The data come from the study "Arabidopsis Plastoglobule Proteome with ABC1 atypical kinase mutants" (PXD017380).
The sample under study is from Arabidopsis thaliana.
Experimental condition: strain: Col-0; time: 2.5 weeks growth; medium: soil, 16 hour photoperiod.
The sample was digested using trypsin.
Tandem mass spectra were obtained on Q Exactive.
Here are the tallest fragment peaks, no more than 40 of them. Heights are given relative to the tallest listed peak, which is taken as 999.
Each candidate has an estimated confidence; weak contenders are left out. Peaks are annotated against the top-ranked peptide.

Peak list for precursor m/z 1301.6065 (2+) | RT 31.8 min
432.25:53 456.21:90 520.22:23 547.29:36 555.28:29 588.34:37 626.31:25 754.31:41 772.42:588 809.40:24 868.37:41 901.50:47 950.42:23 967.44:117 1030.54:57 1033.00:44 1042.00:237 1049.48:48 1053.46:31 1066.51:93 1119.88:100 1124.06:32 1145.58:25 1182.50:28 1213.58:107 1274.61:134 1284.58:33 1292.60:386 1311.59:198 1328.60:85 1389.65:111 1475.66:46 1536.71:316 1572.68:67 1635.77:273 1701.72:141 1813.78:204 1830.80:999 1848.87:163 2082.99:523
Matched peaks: no assignments
First choice: unassigned